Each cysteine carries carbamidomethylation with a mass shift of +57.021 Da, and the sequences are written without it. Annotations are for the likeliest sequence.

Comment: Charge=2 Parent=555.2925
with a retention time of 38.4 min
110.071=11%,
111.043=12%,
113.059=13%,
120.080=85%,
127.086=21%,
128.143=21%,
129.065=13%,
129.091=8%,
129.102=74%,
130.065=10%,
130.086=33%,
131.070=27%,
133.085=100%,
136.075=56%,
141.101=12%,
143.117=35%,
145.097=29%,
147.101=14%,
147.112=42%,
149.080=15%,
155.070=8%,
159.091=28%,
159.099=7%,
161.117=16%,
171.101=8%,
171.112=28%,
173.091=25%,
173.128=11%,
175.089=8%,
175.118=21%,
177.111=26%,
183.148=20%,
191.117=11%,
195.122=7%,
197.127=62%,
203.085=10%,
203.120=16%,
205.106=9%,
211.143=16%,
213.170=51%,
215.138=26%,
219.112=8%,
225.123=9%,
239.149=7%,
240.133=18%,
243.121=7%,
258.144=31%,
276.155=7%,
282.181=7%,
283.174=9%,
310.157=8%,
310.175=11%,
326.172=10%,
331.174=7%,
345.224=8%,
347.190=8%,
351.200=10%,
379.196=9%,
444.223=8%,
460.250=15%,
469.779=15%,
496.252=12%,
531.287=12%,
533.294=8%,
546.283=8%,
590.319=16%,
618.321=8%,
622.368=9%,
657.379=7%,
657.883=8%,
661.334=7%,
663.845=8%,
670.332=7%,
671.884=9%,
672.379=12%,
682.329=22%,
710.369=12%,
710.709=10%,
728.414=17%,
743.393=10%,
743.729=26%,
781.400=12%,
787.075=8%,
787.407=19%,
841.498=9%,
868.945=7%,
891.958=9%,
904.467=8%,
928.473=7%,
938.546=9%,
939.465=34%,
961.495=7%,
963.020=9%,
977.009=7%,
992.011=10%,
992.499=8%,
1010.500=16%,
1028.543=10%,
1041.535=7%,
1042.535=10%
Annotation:
- 147.112: y1+ +K
- 310.175: y2+ +Y
- 496.252: y3+ +W
- 682.329: y4+ +W
- 781.400: y5+ +V
- 939.465: y7+ +SA
- 1010.500: y8+ +A
- 171.112: b2+ +VA
- 258.144: b3+ +S
- 129.102: y1-H2O+
- 130.086: y1-NH3+
- 992.499: y8-H2O+
- 240.133: b3-H2O+
- 143.117: a2+
- 546.283: precursor-H2O++
- 444.223: int. SAVW
- 136.075: imm. Y
- 159.091: imm. W
Leading candidate: VASAVWWYK
Confidence in the match: 99%
Modifications: none; Calculated mass: 1108.5706 Da; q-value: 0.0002; Order not shown by the fragments: none

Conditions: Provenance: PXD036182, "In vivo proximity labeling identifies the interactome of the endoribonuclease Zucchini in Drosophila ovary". The sample derives from Drosophila melanogaster. Sample details: material: ovary; extract: streptavidin-enriched biotinylated peptides. The protease used was trypsin. Instrument = Orbitrap Eclipse; fragmentation = HCD.